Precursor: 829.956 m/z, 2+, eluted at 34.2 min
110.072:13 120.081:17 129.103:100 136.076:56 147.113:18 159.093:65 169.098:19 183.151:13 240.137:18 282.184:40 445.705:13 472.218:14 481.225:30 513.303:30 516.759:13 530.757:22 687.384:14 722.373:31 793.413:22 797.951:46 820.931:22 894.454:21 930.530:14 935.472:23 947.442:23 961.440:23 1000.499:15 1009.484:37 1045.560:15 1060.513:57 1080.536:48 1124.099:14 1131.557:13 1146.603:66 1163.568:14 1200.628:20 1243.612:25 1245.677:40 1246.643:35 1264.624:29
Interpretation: GVEKVTDEALEILSR
Posterior probability: 90%
Modified residues: none
Formula: C71H123N19O26
Cleavages seen: 5 of 14
Species: Acididesulfobacillus acetoxydans
Neutral mass: 1657.897 Da
Peak assignments: {"a(2)": 129.103, "b(5)": 513.303, "y(12)++": 687.384, "y(8)": 930.530, "y(9)": 1045.560, "y(10)": 1146.603, "y(11)": 1245.677}
Looks chimeric with: IPENPHDSAVWYADTAAEFEVK (3+, m/z 830.39): y(1) 147.113, y(6) 722.373, y(7) 793.413, b(9) 961.440, y(9) 1009.484, b(10) 1060.513

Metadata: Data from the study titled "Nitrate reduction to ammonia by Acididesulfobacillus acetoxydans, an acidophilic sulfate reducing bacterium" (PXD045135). Biological source: Acididesulfobacillus acetoxydans. Conditions of this sample: strain: DSM 29876; material: cells; medium: anoxic basal medium with glycerol and yeast extract; time: mid-exponential phase; treatment: nitrate as electron acceptor (20 mM nitrate). Digestion enzyme: trypsin. Instrument: Orbitrap Exploris 480, HCD.